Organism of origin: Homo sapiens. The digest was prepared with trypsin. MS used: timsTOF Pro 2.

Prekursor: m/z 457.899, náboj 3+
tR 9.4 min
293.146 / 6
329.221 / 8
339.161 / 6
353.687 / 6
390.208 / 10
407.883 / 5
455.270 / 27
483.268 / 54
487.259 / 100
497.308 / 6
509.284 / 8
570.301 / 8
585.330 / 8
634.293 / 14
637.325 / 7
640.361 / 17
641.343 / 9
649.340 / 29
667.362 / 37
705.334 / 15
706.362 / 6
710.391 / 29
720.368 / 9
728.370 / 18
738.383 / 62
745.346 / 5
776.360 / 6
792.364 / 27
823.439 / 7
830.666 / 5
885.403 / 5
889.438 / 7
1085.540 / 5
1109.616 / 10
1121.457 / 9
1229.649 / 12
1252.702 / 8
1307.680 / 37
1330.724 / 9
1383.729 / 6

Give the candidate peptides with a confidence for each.
1) TRGPAPSAM[Oxidation]PQSR (almost certain, 99%)

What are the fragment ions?
y3 (390.208), y4 (487.259), y5 (634.293), y6 (705.334), y7 (792.364), b5 (483.268), b7 (667.362), b8 (738.383), y5-CH4SO (570.301), y7-CH4SO (728.370), b7-H2O (649.340), b8-H2O (720.368), a5 (455.270), a8 (710.391)

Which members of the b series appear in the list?
b5, b7 and b8.

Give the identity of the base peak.
m/z 487.259 is due to y4, that is, the last 4 residues (PQSR), charge 1+.